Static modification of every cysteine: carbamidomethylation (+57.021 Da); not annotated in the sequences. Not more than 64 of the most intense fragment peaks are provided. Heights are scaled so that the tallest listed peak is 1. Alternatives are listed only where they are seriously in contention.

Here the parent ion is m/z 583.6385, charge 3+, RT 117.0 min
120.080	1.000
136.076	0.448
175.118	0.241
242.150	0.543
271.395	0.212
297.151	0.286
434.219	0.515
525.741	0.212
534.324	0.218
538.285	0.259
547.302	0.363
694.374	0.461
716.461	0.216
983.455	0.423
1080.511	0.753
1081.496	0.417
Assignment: LQLNSIPSSDFLCVR, very high, 99%
Monoisotopic mass: 1747.8927 Da
Share of listed intensity explained: 65%
Cleavages seen: 7 of 14
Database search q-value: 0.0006
Protein: Complement C5 (C5, P01031)
Protein positions: 1462-1476
Organism: Homo sapiens
Measured neutral mass: 1747.894 Da
Peptide ends: one end was not made by the enzyme
Fragment matches: 120.080: Imm-F | 1080.511: y9 | 242.150: b2 | 434.219: y3 | 694.374: y5 | 983.455: y8 | 547.302: y4 | 175.118: y1

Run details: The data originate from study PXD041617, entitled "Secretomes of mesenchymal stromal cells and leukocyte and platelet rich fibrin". Species: Homo sapiens. Conditioned media (48 h supplement-free culture or L-PRF), 3 kDa ultrafiltration, BCA assay, 10 µg protein trypsin digested; 0.5 µg peptides on Ultimate 3000 nano-LC with Orbitrap Exploris 480, label-free quantitation. Sample conditions: material: L-PRF conditioned medium; extract: conditioned medium, 3 kDa ultrafiltration. Cleavage enzyme: trypsin. Precursors were fragmented using HCD.